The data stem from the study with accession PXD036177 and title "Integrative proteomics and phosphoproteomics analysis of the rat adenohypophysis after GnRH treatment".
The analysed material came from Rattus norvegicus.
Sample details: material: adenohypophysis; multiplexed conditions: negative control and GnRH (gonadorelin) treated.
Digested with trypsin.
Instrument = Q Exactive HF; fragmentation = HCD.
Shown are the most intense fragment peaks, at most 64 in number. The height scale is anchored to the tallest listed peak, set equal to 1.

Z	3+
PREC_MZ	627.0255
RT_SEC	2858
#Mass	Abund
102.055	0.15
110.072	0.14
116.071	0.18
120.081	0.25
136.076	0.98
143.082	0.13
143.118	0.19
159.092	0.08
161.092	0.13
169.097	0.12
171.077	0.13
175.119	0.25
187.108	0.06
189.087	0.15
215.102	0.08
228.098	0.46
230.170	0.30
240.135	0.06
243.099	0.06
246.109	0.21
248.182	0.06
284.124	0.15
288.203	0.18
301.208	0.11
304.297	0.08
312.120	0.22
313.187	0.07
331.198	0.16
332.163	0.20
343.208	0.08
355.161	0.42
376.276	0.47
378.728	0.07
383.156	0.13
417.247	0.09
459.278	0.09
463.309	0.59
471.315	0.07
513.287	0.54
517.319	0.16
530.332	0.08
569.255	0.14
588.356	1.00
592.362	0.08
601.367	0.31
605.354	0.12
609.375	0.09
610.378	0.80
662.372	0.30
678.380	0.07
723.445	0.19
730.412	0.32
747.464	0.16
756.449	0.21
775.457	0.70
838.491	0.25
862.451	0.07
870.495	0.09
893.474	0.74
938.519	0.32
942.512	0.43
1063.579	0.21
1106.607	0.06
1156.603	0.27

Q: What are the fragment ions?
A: y1+ 376.28 | y2+ 463.31 | y3+ 610.38 | y5+ 838.49 | b3+ 517.32 | b4+ 588.36 | b6+ 756.45 | b8+ 942.51 | b10+ 1156.60 | y3-H2O+ 592.36 | APA internal 240.14 | PAAD internal 355.16 | PAADVD internal 569.26 | imm(F) 120.08 | intact tag 230.17

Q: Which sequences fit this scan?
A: (+229.16)-SSLAPAADVDIFSK(+229.16)
Match confidence: very strong, 99%

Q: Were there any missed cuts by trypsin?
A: No missed sites.

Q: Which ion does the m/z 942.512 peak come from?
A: m/z 942.512 is assigned as b8+, that is, the first 8 residues (SSLAPAAD), charge 1+.